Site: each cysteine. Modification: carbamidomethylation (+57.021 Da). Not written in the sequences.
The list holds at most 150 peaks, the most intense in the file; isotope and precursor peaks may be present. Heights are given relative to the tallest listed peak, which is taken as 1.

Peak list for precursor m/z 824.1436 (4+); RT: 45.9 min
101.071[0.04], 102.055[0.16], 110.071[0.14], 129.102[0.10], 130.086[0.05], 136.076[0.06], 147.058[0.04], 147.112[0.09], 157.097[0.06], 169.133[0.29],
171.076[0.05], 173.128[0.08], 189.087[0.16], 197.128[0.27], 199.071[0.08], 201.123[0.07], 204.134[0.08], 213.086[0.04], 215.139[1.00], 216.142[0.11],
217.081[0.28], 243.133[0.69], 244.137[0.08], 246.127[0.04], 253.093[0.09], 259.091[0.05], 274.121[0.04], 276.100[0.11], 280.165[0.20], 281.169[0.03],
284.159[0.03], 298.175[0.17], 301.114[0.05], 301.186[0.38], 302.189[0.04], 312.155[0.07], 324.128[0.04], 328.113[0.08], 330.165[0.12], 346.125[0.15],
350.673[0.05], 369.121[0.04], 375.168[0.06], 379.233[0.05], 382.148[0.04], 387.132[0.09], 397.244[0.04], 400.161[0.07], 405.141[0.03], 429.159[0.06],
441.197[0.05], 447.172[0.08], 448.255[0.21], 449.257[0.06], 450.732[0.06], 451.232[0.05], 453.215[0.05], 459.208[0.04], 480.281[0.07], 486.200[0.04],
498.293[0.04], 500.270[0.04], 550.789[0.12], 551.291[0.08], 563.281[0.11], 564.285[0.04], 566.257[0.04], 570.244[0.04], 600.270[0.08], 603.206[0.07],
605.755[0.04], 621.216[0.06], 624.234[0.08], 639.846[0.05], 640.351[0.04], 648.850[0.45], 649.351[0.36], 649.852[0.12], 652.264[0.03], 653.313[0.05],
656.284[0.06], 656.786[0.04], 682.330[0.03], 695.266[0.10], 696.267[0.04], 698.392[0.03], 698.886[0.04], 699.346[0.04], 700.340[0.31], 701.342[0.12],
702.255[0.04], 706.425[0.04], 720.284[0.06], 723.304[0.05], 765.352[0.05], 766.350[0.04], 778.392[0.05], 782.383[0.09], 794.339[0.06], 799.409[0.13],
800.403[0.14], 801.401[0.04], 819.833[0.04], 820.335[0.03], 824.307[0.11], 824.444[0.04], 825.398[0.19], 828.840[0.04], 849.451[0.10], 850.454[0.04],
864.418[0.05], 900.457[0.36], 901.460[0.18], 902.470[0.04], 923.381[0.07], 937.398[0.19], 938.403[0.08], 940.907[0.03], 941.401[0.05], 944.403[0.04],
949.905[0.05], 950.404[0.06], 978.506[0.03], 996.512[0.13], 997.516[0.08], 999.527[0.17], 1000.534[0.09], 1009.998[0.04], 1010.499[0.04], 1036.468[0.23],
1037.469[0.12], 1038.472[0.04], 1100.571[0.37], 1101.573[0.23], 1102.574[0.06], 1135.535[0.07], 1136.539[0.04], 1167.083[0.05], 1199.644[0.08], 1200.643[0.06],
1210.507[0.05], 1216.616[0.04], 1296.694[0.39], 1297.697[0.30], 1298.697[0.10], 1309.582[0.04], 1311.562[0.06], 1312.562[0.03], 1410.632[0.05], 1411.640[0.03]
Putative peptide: unknown

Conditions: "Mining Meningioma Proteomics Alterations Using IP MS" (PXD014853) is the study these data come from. The material is from Homo sapiens. Sample conditions: material: brain tumor tissue lysate; treatment: immunoprecipitation with anti-ANXA2 antibody; extract: ANXA2 immunoprecipitate, SDS-PAGE separated. The digesting enzyme was trypsin. Fragmentation was carried out by HCD, with Q Exactive as the instrument.